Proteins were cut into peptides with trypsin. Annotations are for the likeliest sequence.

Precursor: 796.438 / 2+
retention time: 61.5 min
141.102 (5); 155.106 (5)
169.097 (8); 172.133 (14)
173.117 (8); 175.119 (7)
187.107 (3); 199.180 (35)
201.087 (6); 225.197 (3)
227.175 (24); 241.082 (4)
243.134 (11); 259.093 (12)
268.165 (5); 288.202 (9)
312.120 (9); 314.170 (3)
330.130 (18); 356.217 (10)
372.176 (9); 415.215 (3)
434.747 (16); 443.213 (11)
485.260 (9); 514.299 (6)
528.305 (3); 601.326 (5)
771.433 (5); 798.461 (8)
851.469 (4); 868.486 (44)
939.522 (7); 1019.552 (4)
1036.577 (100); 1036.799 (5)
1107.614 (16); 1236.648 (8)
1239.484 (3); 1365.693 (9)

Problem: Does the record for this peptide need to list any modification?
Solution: No modifications to list.

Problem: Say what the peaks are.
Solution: 141.102 [internal-AP-28], 169.097 [internal-AP], 175.119 [y1], 199.180 [a2], 201.087 [internal-EA], 227.175 [b2], 241.082 [internal-EE-18], 243.134 [internal-IE], 259.093 [internal-EE], 268.165 [internal-PGL], 288.202 [y2], 312.120 [internal-EEA-18], 330.130 [internal-EEA], 356.217 [b3], 372.176 [internal-IEE], 434.747 [y8^2+], 443.213 [internal-IEEA], 485.260 [b4], 514.299 [y4], 601.326 [y5], 771.433 [y7], 868.486 [y8], 939.522 [y9], 1019.552 [y10-17], 1036.577 [y10], 1107.614 [y11], 1236.648 [y12], 1365.693 [y13]

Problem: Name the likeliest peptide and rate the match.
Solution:
1. IIEEAPAPGLSPELR - secure, 99%